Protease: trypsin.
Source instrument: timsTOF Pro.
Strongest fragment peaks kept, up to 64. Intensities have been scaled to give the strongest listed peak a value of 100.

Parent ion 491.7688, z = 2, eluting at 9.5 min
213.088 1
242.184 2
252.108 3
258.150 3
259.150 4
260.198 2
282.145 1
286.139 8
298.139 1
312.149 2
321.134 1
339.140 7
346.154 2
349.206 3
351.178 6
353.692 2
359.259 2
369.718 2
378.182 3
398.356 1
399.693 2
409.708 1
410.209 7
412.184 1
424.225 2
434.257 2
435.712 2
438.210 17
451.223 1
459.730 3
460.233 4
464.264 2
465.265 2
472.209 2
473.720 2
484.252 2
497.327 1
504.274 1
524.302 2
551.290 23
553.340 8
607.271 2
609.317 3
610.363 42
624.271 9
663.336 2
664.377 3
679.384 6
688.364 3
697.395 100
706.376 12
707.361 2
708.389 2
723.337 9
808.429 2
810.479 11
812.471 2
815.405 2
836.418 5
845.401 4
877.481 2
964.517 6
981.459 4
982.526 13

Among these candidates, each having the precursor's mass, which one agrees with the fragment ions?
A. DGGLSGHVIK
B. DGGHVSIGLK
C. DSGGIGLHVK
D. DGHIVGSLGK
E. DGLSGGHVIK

Choice E (DGLSGGHVIK). A count of matched b and y ions gives 8 for A, 5 for B, 3 for C, 3 for D and 12 for E.

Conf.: high
Marked peaks: y2-H2O 242.184, GGH internal 252.108, a3 258.150, y2 260.198, b3 286.139, SGGH internal 339.140, y7 2+ 349.206, GGHV internal 351.178, y3 359.259, b9-H2O 2+ 409.708, b5-H2O 412.184, y9 2+ 434.257, y5 553.340, y6 610.363, b7 624.271, y7-H2O 679.384, y7 697.395, b8 723.337, a9 808.429, y8 810.479, b9 836.418, precursor 982.526